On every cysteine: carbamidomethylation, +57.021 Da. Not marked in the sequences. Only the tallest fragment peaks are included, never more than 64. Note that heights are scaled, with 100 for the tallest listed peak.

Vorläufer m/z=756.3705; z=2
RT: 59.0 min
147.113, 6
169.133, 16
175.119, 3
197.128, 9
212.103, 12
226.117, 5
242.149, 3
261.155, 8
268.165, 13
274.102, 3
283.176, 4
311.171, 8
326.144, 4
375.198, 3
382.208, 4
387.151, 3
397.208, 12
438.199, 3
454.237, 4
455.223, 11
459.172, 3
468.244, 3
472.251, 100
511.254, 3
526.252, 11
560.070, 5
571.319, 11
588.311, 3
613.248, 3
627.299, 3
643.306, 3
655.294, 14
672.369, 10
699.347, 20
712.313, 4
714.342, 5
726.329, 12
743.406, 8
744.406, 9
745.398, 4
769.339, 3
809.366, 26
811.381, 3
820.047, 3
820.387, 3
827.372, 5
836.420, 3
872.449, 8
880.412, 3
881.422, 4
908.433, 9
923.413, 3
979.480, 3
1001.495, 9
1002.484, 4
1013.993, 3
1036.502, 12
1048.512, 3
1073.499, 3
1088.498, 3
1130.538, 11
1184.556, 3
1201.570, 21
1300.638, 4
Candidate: [Carbamyl]-APVAEEEATVPNNK
Posterior probability: 99%
Mods: carbamylation on the N-terminus
Calculated mass: 1510.7264 Da
Precursor error: +0.1 ppm
Protein match: L-lactate dehydrogenase B chain (LDHB, P07195)
Protein positions: 10-23
Fragment matches:
m/z 147.113: y1
m/z 169.133: internal PV-CO
m/z 197.128: internal PV
m/z 212.103: b2
m/z 261.155: y2
m/z 268.165: internal PVA
m/z 283.176: a3
m/z 311.171: b3
m/z 326.144: internal PNN
m/z 375.198: y3
m/z 382.208: b4
m/z 397.208: internal PVAE
m/z 455.223: y4-NH3
m/z 459.172: internal AEEE
m/z 472.251: y4
m/z 511.254: b5
m/z 526.252: internal PVAEE
m/z 571.319: y5
m/z 655.294: internal PVAEEE
m/z 672.369: y6
m/z 699.347: y13^2
m/z 743.406: y7
m/z 769.339: b7
m/z 872.449: y8
m/z 923.413: b9-H2O
m/z 1001.495: y9
m/z 1130.538: y10
m/z 1184.556: y11-NH3
m/z 1201.570: y11
m/z 1300.638: y12

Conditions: Origin (species): Homo sapiens. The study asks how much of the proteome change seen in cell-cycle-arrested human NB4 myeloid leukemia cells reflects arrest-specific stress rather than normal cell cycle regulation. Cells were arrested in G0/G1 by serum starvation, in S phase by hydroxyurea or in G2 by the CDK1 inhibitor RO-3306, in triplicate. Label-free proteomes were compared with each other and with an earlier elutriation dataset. Recorded for this sample: strain: NB4; material: cells; medium: RPMI-1640; method: label-free nanoLC-MS/MS, Q Exactive, Top10 HCD. Fragment ions were generated by HCD.